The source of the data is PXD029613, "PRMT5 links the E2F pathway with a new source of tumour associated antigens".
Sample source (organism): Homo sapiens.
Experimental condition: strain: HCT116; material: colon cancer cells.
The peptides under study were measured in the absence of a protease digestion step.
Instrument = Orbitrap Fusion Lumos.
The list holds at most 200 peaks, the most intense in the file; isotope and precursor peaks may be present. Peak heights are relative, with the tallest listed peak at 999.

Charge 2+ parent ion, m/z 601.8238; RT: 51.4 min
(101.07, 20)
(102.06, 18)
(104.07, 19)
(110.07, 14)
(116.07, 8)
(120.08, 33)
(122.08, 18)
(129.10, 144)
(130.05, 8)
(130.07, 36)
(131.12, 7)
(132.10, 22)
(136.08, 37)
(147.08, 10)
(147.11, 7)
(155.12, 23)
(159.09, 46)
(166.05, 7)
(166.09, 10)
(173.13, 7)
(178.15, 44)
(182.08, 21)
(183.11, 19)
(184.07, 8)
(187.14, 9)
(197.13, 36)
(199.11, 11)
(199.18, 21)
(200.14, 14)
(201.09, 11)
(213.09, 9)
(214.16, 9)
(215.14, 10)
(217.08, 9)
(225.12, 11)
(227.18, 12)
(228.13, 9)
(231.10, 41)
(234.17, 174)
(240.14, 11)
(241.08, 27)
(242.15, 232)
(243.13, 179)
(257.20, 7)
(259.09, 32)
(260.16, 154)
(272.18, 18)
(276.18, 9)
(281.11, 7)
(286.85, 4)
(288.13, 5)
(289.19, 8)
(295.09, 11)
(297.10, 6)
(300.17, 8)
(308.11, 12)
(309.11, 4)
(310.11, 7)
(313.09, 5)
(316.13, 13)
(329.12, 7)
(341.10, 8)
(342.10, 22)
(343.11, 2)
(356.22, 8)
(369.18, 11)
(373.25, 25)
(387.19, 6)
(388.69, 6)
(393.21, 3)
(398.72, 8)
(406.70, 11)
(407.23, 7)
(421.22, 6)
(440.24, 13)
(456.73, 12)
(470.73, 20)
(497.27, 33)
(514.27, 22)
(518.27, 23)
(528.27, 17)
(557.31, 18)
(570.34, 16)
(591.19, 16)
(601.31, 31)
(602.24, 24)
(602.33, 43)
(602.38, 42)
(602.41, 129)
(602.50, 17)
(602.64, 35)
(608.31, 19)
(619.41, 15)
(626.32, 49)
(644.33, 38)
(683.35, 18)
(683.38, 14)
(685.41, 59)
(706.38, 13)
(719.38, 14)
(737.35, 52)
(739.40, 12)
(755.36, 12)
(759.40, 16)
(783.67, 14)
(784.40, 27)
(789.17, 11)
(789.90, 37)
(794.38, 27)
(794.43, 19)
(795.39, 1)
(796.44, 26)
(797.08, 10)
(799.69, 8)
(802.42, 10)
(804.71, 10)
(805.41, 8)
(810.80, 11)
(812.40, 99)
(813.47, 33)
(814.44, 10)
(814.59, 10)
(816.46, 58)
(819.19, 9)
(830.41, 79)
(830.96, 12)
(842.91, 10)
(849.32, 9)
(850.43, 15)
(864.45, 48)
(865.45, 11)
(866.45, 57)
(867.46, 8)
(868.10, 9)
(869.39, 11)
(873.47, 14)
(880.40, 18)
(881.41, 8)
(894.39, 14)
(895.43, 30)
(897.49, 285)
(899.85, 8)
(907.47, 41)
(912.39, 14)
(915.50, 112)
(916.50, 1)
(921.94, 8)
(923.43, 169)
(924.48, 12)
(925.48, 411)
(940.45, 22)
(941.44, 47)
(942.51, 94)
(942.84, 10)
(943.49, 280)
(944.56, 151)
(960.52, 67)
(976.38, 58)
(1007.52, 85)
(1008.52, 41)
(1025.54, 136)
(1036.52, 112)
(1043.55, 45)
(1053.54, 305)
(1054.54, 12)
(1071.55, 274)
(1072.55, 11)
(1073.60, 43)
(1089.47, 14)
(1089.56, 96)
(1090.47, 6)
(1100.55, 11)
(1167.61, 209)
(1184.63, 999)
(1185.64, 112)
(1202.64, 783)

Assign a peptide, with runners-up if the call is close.
EEKKEWIQI
How sure: 0.99

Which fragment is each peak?
imm. Q 101.07 | a1 102.06 | y1 132.10 | imm. W 159.09 | a2 231.10 | b2-H2O 241.08 | y2-H2O 242.15 | y2-NH3 243.13 | b2 259.09 | y2 260.16 | y3-NH3 356.22 | b3-H2O 369.18 | y3 373.25 | b3 387.19 | b6-H2O²⁺ 406.70 | b4-H2O 497.27 | int(KEWI) 557.31 | b5-H2O 626.32 | b5 644.33 | a6 802.42 | b6-H2O 812.40 | y6 816.46 | b6 830.41 | a7 915.50 | a7 isotope 916.50 | b7-H2O 925.48 | b7 943.49 | y7 944.56 | a8 1043.55 | b8-H2O 1053.54 | b8-H2O isotope 1054.54 | b8 1071.55 | b8 isotope 1072.55 | y8 1073.60 | parent 1202.64